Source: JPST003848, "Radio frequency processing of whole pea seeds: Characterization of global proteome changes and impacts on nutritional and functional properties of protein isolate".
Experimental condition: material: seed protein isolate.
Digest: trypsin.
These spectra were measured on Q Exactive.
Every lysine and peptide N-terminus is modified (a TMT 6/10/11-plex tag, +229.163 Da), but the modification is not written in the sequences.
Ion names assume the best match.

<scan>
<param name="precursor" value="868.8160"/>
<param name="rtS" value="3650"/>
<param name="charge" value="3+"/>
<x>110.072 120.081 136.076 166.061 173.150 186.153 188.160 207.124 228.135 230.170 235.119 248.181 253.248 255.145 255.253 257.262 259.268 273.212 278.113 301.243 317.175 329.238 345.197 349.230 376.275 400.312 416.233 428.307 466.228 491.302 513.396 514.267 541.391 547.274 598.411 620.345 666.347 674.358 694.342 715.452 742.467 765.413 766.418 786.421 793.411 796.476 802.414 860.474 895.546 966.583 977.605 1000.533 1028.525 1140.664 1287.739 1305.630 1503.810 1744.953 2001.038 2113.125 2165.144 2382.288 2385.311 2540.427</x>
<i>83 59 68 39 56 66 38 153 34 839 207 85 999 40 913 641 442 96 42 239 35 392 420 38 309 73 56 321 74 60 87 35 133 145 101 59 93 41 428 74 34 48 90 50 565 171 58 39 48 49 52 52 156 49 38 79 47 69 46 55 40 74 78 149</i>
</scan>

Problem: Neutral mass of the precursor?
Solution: The m/z less the proton mass (1.00728), all multiplied by 3, is 2603.426 Da.

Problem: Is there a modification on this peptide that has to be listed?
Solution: Yes. To report: oxidation on M5.

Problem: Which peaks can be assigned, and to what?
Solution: {"y1 +K": 376.275, "y2 +D": 491.302, "y3 +E": 620.345, "y4 +K": 977.605, "y5 +Y": 1140.664, "y6 +F": 1287.739, "y8 +SE": 1503.810, "y11 +VAA": 1744.953, "b1 +V": 329.238, "b2 +V": 428.307, "b3 +I": 541.391, "b4 +G": 598.411, "b6 +M(+15.99)D": 860.474, "y15-CH4SO": 2113.125, "b6-CH4SO": 796.476, "b7-CH4SO": 895.546, "b8-CH4SO": 966.583, "b16-CH4SO": 2165.144, "a1": 301.243, "a2": 400.312, "a3": 513.396, "imm F": 120.081, "imm Y": 136.076, "cleaved tag": 230.170}

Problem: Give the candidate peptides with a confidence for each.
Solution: VVIGM(+15.99)DVAASEFYKEDK
Confidence: very high

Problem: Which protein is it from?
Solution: phosphopyruvate hydratase (KIW84_031434, A0A9D4XT24, Pisum sativum), residues 245 to 261.

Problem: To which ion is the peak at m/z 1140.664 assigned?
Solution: What appears at m/z 1140.664 is y5, namely the last 5 residues (YKEDK), charge 1+.